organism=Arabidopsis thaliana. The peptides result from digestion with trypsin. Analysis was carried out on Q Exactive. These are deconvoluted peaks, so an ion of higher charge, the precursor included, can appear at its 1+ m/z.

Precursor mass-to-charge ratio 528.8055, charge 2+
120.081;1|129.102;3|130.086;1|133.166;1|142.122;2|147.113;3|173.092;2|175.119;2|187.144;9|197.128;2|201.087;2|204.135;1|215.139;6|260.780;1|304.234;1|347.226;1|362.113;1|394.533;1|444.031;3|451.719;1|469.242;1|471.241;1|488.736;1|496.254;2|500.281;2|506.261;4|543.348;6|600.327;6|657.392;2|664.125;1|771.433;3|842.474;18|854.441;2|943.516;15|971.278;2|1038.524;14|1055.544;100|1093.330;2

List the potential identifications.
ITANNPVTVK (very strong)

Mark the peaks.
  147.113 y1
  347.226 y3
  543.348 y5
  657.392 y6
  771.433 y7
  842.474 y8
  943.516 y9
  215.139 b2
  129.102 y1-H2O
  130.086 y1-NH3
  197.128 b2-H2O
  496.254 b5-H2O
  187.144 a2

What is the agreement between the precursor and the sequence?
A theoretical m/z of 528.8060 puts the error at -1.0 ppm.

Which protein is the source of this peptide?
E3 ubiquitin-protein ligase HOS1 (HOS1, Q84JU6), residues 824 to 833; the same sequence is also encoded elsewhere (other genes: 2).

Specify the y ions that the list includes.
y1, y3, y5, y6, y7, y8 and y9.

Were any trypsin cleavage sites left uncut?
Zero.